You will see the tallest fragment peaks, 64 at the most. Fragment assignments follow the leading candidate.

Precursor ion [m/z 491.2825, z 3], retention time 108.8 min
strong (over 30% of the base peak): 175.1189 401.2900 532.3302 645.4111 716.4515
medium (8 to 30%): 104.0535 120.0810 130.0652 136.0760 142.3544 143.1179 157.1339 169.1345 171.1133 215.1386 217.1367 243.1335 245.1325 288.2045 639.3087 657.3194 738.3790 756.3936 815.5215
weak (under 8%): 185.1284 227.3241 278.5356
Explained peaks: {"y1 +R": 175.12, "y2 +L": 288.20, "y3 +I": 401.29, "y4 +M": 532.33, "y5 +L": 645.41, "y6 +A": 716.45, "y7 +V": 815.52, "b2 +LG": 171.11, "b8": 657.32, "b9 +V": 756.39, "b8-H2O": 639.31, "b9-H2O": 738.38, "a2": 143.12, "internal-AL-CO": 157.13, "internal-AL": 185.13, "internal-LM-CO": 217.14, "internal-LM": 245.13, "Imm-M": 104.05}
Best match: LGEGTGAAVALMILR (prob. 99%)
Formula: C64H114N18O19S; Theoretical neutral mass: 1470.8228 Da; Explained intensity: 83%; Protein: Nicotinate-nucleotide--dimethylbenzimidazole phosphoribosyltransferase (cobT, A1B2C3); Location: 286-300; Species: Paracoccus denitrificans; Neutral mass: 1470.826 Da

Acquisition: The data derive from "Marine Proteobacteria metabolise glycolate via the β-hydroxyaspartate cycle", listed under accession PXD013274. Species: Paracoccus denitrificans PD1222. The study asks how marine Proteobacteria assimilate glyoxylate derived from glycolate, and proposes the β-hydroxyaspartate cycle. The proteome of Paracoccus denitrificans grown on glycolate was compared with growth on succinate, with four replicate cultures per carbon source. Sample conditions: strain: PD1222; material: cells; time: mid-exponential phase; extract: SDS lysate, tryptic peptides (SP3). Proteins were proteolysed with trypsin. Analysis was carried out on Q Exactive.